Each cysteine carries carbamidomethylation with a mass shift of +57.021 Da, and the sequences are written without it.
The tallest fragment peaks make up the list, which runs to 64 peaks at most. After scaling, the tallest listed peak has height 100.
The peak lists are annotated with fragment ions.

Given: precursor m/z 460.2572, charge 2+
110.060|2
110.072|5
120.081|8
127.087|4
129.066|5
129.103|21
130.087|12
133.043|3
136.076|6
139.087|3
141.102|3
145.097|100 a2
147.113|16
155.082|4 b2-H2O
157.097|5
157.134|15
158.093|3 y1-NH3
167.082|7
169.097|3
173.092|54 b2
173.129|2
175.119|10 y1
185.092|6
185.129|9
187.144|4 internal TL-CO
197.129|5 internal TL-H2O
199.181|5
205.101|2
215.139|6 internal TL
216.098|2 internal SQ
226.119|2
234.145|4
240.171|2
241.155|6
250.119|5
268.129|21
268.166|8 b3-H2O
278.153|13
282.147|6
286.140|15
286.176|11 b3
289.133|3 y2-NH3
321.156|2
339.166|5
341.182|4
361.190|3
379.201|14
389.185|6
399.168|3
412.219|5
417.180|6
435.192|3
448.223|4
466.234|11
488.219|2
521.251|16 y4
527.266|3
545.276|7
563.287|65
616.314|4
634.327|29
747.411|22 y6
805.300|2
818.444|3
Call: ATLLSQMR - 95%
Mods: none | Mass error: +4.5 ppm | Share of listed intensity explained: 38% | Taxon: Mus musculus | Residues whose order the peaks leave open: A1-T2, S5-M7

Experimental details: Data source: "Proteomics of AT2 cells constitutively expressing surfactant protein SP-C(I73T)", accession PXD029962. Sample species: Mus musculus. Recorded for this sample: strain: C57BL/6J; material: isolated lung alveolar type 2 cells; genotype: wild type (WT/CreERT). The sample was digested using trypsin. MS/MS on Q Exactive HF, fragmentation by HCD.